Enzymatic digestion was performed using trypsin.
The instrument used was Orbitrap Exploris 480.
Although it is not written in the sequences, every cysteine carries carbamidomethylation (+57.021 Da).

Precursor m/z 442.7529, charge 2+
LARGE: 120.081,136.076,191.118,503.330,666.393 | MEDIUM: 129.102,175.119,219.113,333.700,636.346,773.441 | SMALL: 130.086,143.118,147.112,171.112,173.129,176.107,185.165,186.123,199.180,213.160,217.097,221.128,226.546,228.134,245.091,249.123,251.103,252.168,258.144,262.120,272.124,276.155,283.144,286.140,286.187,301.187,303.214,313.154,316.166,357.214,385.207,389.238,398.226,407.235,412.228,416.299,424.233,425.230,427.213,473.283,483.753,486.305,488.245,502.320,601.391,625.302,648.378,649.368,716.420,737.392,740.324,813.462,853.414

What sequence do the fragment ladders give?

The precursor at m/z 442.7529, charge 2+, has a neutral mass of 883.491 Da.

The y ladder begins at 19.018 (water plus a proton) and is read from the C-terminus:
y1 175.119: +156.101 = R
y2 303.214: +128.095 = K
y3 416.299: +113.085 = L/I
y4 503.330: +87.031 = S
y5 666.393: +163.063 = Y
y6 813.462: +147.069 = F
Difference between MH+ and the last y ion: 71.04 = A

AFYSIKR matches; calculated mass 883.492 Da. These steps cannot tell L from I.

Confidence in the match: near certain, 99%
Fragment matches: 120.081 [F immonium], 136.076 [Y immonium], 175.119 [y1], 191.118 [a2], 219.113 [b2], 251.103 [int YS], 252.168 [y4++], 286.187 [y2-NH3], 303.214 [y2], 333.700 [y5++], 398.226 [y6-H2O++], 407.235 [y6++], 416.299 [y3], 486.305 [y4-NH3], 503.330 [y4], 648.378 [y5-H2O], 649.368 [y5-NH3], 666.393 [y5], 813.462 [y6]